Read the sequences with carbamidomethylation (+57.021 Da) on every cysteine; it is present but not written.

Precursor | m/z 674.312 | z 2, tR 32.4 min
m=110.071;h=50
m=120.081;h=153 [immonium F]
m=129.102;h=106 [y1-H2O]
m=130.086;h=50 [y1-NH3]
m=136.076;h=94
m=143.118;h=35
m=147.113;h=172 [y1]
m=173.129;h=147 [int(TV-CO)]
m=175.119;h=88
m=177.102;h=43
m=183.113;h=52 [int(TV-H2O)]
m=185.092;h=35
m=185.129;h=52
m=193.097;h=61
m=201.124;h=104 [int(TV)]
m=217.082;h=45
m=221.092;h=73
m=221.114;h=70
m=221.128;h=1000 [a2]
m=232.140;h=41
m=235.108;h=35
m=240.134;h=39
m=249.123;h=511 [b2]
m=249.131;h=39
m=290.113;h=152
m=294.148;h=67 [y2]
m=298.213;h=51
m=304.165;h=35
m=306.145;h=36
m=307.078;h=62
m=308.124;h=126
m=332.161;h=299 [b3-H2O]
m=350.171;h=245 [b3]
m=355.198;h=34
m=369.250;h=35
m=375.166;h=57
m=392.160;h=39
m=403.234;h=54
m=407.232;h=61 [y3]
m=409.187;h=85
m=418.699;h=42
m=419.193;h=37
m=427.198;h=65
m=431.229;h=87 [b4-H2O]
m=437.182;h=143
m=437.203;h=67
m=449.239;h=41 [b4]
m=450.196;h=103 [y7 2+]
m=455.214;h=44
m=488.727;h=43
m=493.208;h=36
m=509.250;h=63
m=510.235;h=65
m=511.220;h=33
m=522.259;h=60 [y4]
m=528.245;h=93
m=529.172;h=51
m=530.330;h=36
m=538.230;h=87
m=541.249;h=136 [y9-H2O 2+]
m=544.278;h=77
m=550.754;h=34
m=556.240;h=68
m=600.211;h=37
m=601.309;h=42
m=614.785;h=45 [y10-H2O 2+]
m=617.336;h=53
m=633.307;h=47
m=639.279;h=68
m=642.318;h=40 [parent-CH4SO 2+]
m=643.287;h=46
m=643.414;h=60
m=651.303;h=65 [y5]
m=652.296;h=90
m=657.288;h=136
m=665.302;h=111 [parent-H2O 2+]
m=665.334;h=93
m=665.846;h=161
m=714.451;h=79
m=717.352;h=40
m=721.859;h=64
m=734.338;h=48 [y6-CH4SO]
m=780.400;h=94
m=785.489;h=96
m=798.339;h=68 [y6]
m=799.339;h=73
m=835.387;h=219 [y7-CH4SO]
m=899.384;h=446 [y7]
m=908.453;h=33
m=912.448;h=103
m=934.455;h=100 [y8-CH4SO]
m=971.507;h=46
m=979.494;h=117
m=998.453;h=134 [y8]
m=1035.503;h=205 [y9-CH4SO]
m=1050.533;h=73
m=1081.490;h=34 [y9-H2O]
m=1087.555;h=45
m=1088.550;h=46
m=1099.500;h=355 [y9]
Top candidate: TFTVTM(ox)EDLM(ox)K
Posterior probability: 0.99
PTMs: oxidation on M6 and oxidation on M10 | Molecular formula: C57H94N12O21S2 | Calculated mass: 1346.6098 Da | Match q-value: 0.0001 | Order not shown by the fragments: T1-F2
Apparently also in the isolation window: ALIAAQYSGAQVR (2+), giving y1 175.119, b2 185.129, b3 298.213, b4 369.250, y6 617.336, y7 780.400, y8 908.453, y9 979.494, y10 1050.533

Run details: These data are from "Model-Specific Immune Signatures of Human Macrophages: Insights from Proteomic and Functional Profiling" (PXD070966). The sample analysed here came from Homo sapiens. The study compares the proteomes of primary human blood monocyte-derived macrophages with the macrophage-like cell line models THP-1 and BLaER1. Cells were left untreated or stimulated with IFN-gamma or IL-4 for 6, 24 or 48 hours and analysed by label-free proteomics alongside metabolic assays. These runs are primary macrophages from one donor, IFN-gamma-stimulated or untreated at 48 hours. Sample conditions: material: PBMC-derived macrophages; treatment: IFN-gamma; dose: 10 ng/mL; time: 48 h; medium: RPMI-1640 with 5% human serum and M-CSF. Proteolytic enzyme: trypsin. Instrument = Orbitrap Exploris 480; fragmentation = HCD.